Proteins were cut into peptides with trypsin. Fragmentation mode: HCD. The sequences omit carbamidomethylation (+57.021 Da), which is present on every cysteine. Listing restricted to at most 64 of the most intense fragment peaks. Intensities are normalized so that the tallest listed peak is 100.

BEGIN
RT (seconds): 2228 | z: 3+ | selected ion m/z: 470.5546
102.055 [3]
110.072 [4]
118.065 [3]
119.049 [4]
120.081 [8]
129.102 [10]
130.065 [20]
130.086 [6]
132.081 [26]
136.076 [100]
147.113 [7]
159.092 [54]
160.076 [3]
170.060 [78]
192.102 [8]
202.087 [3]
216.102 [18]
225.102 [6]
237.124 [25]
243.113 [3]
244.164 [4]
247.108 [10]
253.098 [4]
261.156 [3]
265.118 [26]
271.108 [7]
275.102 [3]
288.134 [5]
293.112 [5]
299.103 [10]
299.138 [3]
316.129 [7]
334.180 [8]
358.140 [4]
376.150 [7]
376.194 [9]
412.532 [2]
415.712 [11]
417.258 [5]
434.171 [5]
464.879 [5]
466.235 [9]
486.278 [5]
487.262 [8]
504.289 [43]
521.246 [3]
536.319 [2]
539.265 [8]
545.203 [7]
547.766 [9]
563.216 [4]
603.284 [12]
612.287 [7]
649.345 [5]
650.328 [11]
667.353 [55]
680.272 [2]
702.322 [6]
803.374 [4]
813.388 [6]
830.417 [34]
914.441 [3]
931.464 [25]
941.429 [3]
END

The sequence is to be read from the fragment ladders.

The precursor has m/z 470.5546 and charge 3+, which gives a neutral mass of 1408.642 Da.

y ions: C-terminus first, starting mass water plus a proton (19.018):
y1 147.113: +128.095 = K
y2 261.156: +114.043 = N
y3 417.258: +156.102 = R
y4 504.289: +87.031 = S
y5 667.353: +163.064 = Y
y6 830.417: +163.064 = Y
y7 931.464: +101.047 = T
Intact peptide (MH+) less the final y ion: 478.19 = unidentified residues

The steps fix (478.19 Da)TYYSRNK, where a mass stands for residues that they leave open.

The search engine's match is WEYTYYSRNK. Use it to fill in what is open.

WEY accounts for the 478.19 gap (calc. 478.185).
The peptide's calculated mass is 1408.641 Da.

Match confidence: 99%
Matched peaks: immonium E (102.055), y1-H2O (129.102), y1-NH3 (130.086), immonium Y (136.076), y1 (147.113), immonium W (159.092), int. YT-CO (237.124), int. YT-H2O (247.108), y2 (261.156), int. YT (265.118), int. EY-H2O (275.102), a2 (288.134), int. EY (293.112), b2 (316.129), y5^2 (334.180), y6^2 (415.712), y3 (417.258), prec-NH3^3 (464.879), y7^2 (466.235), y4-H2O (486.278), y4-NH3 (487.262), y4 (504.289), int. YSRN (521.246), y8^2 (547.766), y9-H2O^2 (603.284), y9^2 (612.287), y5-H2O (649.345), y5-NH3 (650.328), y5 (667.353), y6-NH3 (813.388), y6 (830.417), y7-NH3 (914.441), y7 (931.464)